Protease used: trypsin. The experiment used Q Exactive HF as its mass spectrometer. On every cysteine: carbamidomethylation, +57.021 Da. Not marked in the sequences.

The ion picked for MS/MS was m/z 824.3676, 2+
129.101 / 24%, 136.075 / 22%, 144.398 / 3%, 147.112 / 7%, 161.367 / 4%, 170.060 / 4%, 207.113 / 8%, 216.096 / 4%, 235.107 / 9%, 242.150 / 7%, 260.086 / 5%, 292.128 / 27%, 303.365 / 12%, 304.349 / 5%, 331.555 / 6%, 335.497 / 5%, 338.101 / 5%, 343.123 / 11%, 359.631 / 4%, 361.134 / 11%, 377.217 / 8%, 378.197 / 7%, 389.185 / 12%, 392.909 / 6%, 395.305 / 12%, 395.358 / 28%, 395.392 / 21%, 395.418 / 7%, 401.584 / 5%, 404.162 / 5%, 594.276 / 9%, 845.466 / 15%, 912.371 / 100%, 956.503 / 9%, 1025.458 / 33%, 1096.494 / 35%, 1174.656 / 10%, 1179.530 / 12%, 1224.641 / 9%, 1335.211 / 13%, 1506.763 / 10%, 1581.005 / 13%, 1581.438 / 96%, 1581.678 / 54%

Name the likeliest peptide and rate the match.
YAGLM(+15.99)AISACSEGSSK (99%)

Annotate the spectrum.
y9 at 912.37, y11 at 1096.49, y10 at 1025.46, b3 at 292.13, y1-H2O at 129.10, Imm-Y at 136.08, internal AGLM(+15.99) at 389.19, y12-CH4SO at 1179.53, internal SEGS at 361.13, y6 at 594.28, b2 at 235.11, a2 at 207.11, y4 at 378.20, y1 at 147.11, internal AGL at 242.15

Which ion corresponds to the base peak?
m/z: 912.371 | Ion: y9 | Description: the last 9 residues (SACSEGSSK), charge 1+

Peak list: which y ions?
y1, y4, y6, y9, y10 and y11.

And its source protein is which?
Putative importin-beta 3 (A0A3Q0KE26), residues 374 to 389.

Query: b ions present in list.
b2 and b3.